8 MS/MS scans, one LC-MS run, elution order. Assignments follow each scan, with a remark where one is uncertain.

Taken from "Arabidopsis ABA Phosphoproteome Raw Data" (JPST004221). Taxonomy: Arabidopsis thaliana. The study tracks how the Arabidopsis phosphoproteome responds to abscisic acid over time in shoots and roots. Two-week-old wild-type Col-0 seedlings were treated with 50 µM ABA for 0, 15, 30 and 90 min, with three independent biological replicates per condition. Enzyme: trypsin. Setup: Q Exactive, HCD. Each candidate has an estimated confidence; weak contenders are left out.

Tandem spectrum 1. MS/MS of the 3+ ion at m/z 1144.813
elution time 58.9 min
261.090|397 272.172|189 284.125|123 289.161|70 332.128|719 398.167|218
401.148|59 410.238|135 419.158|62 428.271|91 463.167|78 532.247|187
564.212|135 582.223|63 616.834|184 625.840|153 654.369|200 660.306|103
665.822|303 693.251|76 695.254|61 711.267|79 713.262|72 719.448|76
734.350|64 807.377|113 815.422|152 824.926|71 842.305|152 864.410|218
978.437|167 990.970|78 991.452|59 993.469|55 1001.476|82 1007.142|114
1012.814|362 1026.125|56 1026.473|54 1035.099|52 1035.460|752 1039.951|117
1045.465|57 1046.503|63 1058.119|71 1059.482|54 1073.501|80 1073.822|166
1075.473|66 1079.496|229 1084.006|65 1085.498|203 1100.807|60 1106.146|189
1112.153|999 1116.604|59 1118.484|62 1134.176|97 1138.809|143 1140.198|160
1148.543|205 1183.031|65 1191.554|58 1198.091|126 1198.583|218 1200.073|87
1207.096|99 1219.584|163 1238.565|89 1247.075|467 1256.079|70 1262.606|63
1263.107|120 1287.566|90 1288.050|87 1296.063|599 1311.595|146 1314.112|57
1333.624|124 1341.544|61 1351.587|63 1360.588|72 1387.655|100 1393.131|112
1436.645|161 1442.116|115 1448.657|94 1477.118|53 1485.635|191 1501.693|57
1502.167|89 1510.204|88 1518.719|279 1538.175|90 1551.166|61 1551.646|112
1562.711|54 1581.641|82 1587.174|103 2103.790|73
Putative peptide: MEAMSYEPETNAPSS[Phospho]PYHPAGNRT[Phospho]PERPR
Probability: 90%
Could also be: MEAMSYEPETNAPS[Phospho]SPYHPAGNRT[Phospho]PERPR [5%]
Molecular formula: C138H212N42O53P2S2
Ions assigned under the best match:
1112.15,prec-H3PO4+++
332.13,b3+
1296.06,y22++
1247.08,y22-H3PO4++
261.09,b2+
665.82,y11++
864.41,y14++
654.37,y5+
1485.64,y25++
272.17,y2+
616.83,y11-H3PO4++
1436.65,y25-H3PO4++
842.31,b7+
815.42,y14-H3PO4++
1311.60,y23-H3PO4++
1138.81,prec-H2O+++
1039.95,y17++
1442.12,y24++
807.38,y13-NH3++
1393.13,y24-H3PO4++
428.27,y3+
1502.17,y26-H3PO4++
463.17,b4+
990.97,y17-H3PO4++
713.26,b6+
1360.59,y23++
1058.12,y27+++
1075.47,y18++
734.35,y12++
1351.59,y23-H2O++
419.16,internal-EAMS
1551.17,y26++
695.25,b6-H2O+
1026.47,y18-H3PO4++
1477.12,y25-NH3++

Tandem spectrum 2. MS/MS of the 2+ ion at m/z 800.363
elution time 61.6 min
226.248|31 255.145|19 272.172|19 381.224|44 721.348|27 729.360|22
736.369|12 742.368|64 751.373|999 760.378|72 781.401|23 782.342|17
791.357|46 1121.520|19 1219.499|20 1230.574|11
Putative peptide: [Gln->pyro-Glu]-QLRPS[Phospho]FSSSSSTPR
Probability: 35%
Could also be: [Gln->pyro-Glu]-QLRPSFS[Phospho]SSSSTPR [20%]
Ions assigned under the best match:
751.37,prec-H3PO4++
791.36,prec-H2O++
381.22,b3+
721.35,y7+
781.40,b7-H3PO4+
1219.50,y11+
272.17,y2+
1121.52,y11-H3PO4+
255.15,y2-NH3+
1230.57,b12-H3PO4+

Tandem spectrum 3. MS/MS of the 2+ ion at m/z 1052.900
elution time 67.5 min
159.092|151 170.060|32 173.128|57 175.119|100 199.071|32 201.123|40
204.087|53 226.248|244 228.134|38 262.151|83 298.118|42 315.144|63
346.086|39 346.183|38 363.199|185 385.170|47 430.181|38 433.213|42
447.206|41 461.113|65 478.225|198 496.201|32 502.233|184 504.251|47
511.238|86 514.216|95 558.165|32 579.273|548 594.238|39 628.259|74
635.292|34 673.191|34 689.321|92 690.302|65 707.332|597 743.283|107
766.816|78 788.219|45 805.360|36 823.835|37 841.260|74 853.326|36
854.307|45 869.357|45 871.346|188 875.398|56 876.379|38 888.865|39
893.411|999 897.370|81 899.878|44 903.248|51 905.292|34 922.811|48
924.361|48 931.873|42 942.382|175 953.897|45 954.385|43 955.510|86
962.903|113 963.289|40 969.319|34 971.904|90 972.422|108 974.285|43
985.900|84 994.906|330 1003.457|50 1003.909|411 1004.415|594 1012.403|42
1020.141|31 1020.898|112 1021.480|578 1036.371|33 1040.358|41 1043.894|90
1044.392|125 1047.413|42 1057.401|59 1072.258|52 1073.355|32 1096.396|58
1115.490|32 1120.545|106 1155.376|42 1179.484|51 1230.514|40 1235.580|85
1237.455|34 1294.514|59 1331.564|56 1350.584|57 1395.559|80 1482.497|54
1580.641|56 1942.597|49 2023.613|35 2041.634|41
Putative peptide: GSS[Phospho]FNHTDFYSM[Oxidation]MASGGGR
Probability: 75%
Could also be: GS[Phospho]SFNHTDFYSM[Oxidation]MASGGGR [10%]
Ions assigned under the best match:
1004.42,prec-H3PO4++ M+1
1003.91,prec-H3PO4++
1044.39,prec-H2O++ M+1
1020.90,prec-CH4SO++
175.12,y1+
1043.89,prec-H2O++
897.37,y16++
1395.56,y13+
766.82,y14++
1294.51,y12+
1331.56,y13-CH4SO+
1179.48,y11+
504.25,y6+
869.36,y9+
931.87,y17-H3PO4++
433.21,y5+
1230.51,y12-CH4SO+
346.18,y4+
823.84,y15++
805.36,y9-CH4SO+
635.29,y7+
1115.49,y11-CH4SO+

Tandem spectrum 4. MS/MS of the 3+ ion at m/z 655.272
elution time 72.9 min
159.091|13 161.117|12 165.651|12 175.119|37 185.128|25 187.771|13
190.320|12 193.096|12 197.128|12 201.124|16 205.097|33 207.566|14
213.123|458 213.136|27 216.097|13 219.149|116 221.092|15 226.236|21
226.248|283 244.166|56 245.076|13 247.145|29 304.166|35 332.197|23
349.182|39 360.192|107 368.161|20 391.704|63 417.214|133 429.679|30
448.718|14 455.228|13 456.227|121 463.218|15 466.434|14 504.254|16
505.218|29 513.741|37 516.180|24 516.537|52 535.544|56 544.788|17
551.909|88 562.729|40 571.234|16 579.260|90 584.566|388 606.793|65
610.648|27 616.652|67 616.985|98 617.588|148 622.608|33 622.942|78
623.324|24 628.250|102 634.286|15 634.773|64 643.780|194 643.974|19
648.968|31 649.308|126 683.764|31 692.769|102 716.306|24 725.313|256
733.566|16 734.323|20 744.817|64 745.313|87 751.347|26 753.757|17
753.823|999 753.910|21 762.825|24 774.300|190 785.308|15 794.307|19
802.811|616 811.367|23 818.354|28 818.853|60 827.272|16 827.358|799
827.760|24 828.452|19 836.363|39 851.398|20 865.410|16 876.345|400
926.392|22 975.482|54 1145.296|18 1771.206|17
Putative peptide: [Acetyl]-AVFGYEMDEHRAS[Phospho]SSR
Probability: 85%
Could also be: [Acetyl]-AVFGYEMDEHRASSS[Phospho]R [5%]
Molecular formula: C79H119N24O31PS
Ions assigned under the best match:
753.82,y13-H3PO4++
827.36,y14-H3PO4++
802.81,y13++
213.12,b2+
876.35,y14++
584.57,y14+++
725.31,y6-H2O+
643.78,y11-H3PO4++
774.30,y12++
617.59,y15+++
417.21,b4+
456.23,y8-H3PO4++
219.15,internal-VF-CO
360.19,b3+
692.77,y11++
628.25,y10++
579.26,y10-H3PO4++
391.70,y7-H3PO4++
535.54,y13+++
562.73,y9++
349.18,y3+
175.12,y1+
513.74,y9-H3PO4++
304.17,internal-VFG
205.10,internal-FG
622.61,prec-H3PO4+++
683.76,y11-H2O++
505.22,y8++
247.15,internal-VF
185.13,a2+
516.18,y4+
716.31,b12-NH3++
332.20,a3+
368.16,internal-FGY
221.09,internal-GY
245.08,internal-DE
193.10,internal-GY-CO

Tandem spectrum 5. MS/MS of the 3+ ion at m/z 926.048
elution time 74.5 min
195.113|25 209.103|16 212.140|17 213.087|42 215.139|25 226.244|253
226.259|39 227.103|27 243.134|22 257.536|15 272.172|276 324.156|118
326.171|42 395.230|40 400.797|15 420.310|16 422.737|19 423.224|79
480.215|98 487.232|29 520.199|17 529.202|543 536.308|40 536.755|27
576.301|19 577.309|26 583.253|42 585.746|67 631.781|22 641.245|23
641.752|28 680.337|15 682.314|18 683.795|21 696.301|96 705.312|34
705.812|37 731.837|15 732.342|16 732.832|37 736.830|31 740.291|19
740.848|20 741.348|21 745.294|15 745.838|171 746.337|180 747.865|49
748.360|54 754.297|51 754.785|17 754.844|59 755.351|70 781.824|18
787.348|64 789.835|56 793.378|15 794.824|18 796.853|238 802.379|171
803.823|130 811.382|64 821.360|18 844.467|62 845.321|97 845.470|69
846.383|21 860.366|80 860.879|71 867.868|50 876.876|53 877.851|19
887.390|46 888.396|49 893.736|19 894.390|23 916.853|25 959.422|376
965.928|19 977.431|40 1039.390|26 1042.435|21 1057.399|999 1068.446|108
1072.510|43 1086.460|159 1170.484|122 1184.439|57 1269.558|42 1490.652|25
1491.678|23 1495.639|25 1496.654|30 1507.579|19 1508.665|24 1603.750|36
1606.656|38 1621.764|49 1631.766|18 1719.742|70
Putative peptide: LEDKDGETS[Phospho]EPPEVIPDYENS[Phospho]PR
Probability: 85%
Could also be: none
Molecular formula: C111H172N28O51P2 | From protein: Cyclin-dependent kinase F-1 (CDKF-1, O80345) | Species: Arabidopsis thaliana
Ions assigned:
1057.40,y8+
529.20,y8++
959.42,y8-H3PO4+
272.17,y2+
796.85,y13++
1086.46,b10-H3PO4+
803.82,b14++
1170.48,y9+
324.16,internal-EPP
480.22,y8-H3PO4++
845.32,y6+
860.37,b15++
423.22,internal-PPEV
1719.74,b15+
755.35,b14-H3PO4++ M+1
585.75,y9++
787.35,b7+
811.38,b15-H3PO4++
754.84,b14-H3PO4++
1184.44,b10+
748.36,y13-H3PO4++ M+1
754.30,b13++
1621.76,b15-H3PO4+
747.87,y13-H3PO4++
888.40,b8+
1072.51,y9-H3PO4+
326.17,internal-PEV
213.09,internal-PD
1269.56,y10+
536.31,internal-PPEVI
1606.66,b14+
705.81,b13-H3PO4++ M+1
705.31,b13-H3PO4++
1496.65,y12+ M+1
641.75,b11++ M+1
227.10,internal-EP
536.76,y9-H3PO4++
1039.39,y8-H2O+
215.14,a2+
195.11,internal-PP
1495.64,y12+
1508.67,b14-H3PO4+
641.25,b11++
243.13,b2+
1507.58,b13+
794.82,b14-H2O++
520.20,y8-H2O++
745.29,b13-H2O++

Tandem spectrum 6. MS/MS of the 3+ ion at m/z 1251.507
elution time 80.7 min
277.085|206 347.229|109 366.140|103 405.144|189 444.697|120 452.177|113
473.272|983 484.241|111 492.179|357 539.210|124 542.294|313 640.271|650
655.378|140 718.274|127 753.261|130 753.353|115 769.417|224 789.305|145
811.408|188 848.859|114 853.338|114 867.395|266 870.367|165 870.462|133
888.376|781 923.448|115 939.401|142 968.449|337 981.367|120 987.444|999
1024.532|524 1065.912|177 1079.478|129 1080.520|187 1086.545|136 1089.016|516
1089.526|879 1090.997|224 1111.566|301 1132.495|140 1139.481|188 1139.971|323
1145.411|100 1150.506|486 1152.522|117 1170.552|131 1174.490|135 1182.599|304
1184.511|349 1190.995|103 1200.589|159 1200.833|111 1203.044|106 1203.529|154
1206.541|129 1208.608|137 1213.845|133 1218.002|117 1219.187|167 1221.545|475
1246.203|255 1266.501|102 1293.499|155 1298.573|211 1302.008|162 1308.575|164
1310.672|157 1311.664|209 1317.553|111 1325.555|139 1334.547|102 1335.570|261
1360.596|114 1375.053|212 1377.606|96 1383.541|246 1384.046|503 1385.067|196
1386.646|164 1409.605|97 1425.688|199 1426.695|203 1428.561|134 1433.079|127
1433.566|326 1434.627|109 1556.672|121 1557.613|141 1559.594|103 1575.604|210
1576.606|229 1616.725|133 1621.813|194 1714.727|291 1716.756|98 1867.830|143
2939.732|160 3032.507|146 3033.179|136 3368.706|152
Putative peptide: M[Oxidation]EQSPEAVVYASS[Phospho]PSESYGTEENSETNLS[Phospho]PQTK
Probability: 75%
Could also be: M[Oxidation]EQSPEAVVYASSPS[Phospho]ESYGTEENSETNLS[Phospho]PQTK [10%]; M[Oxidation]EQSPEAVVYASSPSES[Phospho]YGTEENSETNLS[Phospho]PQTK [10%]
Ions assigned under the best match:
987.44,b9+
473.27,y4+
888.38,b8+
640.27,y5+
1384.05,y24++ M+1
1150.51,b10+
1221.55,b11+
492.18,b4+
1184.51,y10+
968.45,y8+
542.29,y5-H3PO4+
1714.73,y15+
867.40,y7+
1383.54,y24++
769.42,y7-H3PO4+
1298.57,y11+
277.09,b2+
405.14,b3+
1139.48,y20++
870.37,b8-H2O+
1308.58,b12+
1302.01,y23++
1200.59,y11-H3PO4+
1293.50,y23-NH3++
1203.53,b11-H2O+
789.31,b7+
939.40,y16++
1132.50,b10-H2O+
655.38,y6-H3PO4+
1086.55,y10-H3PO4+
870.46,y8-H3PO4+
1616.73,y15-H3PO4+
1079.48,y9-H2O+
718.27,b6+
1433.08,y25++
1556.67,y13+
923.45,b9-CH4SO+
753.35,y6+
848.86,y15-H2O++
1266.50,y22++
1334.55,y24-H3PO4++
1409.61,y12-H2O+
1377.61,b13-H3PO4+

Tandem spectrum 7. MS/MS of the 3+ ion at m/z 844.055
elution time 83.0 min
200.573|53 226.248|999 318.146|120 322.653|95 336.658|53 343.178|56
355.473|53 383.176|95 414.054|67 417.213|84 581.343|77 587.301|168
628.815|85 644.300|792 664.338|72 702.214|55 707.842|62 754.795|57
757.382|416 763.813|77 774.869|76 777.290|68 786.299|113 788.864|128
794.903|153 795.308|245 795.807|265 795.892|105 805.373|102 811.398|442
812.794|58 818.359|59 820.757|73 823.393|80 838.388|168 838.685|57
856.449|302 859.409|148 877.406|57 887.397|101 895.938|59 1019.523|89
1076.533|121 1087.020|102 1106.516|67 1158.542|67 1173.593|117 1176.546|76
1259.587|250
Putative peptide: KLQQT[Phospho]PTPMAT[Phospho]PGYVIPEENR
Probability: 80%
Could also be: KLQQTPT[Phospho]PMAT[Phospho]PGYVIPEENR [10%]; KLQQT[Phospho]PT[Phospho]PMATPGYVIPEENR [5%]
Ions assigned under the best match:
644.30,y5+
811.40,prec-H3PO4+++
757.38,y6+
856.45,y7+
1259.59,b11-H3PO4+
838.39,prec-NH3+++
587.30,y10++
859.41,b7-H2O+
788.86,b14-H3PO4++
1076.53,y9+
318.15,internal-PGY
1173.59,y10+
887.40,b15++
322.65,y5++
1019.52,y8+
628.82,y11-H3PO4++
417.21,internal-PGYV
581.34,b5-H3PO4+
1176.55,b10+
664.34,y12-H3PO4++
1158.54,b10-H2O+
818.36,y14-H2O++
877.41,b7+

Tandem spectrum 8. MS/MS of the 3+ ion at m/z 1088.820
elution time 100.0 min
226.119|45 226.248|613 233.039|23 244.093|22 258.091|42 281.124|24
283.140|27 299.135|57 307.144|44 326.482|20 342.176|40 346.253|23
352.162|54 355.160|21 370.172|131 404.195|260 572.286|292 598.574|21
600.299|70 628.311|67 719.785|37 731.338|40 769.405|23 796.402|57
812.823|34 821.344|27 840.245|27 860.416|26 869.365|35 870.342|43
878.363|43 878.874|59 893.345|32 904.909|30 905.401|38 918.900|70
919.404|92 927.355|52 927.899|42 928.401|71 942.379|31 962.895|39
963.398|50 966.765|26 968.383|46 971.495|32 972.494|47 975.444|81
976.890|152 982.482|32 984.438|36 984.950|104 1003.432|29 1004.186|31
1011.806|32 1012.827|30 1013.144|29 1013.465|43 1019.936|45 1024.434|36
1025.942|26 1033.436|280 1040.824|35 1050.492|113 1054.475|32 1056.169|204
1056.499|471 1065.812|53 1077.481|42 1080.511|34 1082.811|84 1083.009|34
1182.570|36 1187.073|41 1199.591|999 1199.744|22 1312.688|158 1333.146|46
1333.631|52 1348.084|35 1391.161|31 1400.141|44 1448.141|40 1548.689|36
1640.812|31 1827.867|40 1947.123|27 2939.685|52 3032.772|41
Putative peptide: APGGSPTYSTGS[Phospho]SAHWDNVIPMGTLQPAPC[Carbamidomethyl]K
Probability: 35%
Could also be: APGGSPTYSTGSS[Phospho]AHWDNVIPMGTLQPAPC[Carbamidomethyl]K [30%]; APGGSPTYS[Phospho]TGSSAHWDNVIPMGTLQPAPC[Carbamidomethyl]K [20%]; APGGSPTYST[Phospho]GSSAHWDNVIPMGTLQPAPC[Carbamidomethyl]K [10%]
Ions assigned under the best match:
1199.59,y11+
1056.50,prec-H3PO4+++ M+1
572.29,y5+
1033.44,b20++
404.20,y3+
1056.17,prec-H3PO4+++
1312.69,y12+
976.89,b19++
370.17,b5+
919.40,b10+
1082.81,prec-H2O+++
928.40,b19-H3PO4++ M+1
600.30,y11++
628.31,internal-PMGTLQ
299.14,internal-PGGS
796.40,y7-NH3+
352.16,b5-H2O+
927.36,b18++
968.38,b19-NH3++
226.12,b3+
307.14,y2+
878.36,b18-H3PO4++
870.34,b17++
258.09,internal-PC[Carbamidomethyl]
927.90,b19-H3PO4++
342.18,a5+
1448.14,y26++
731.34,b8+
719.79,b15++
984.44,b20-H3PO4++
1548.69,y29++
1024.43,b20-H2O++
1182.57,y11-NH3+
812.82,b16++
982.48,y17++
971.50,y9+
1640.81,y15+
821.34,b17-H3PO4++
283.14,b4+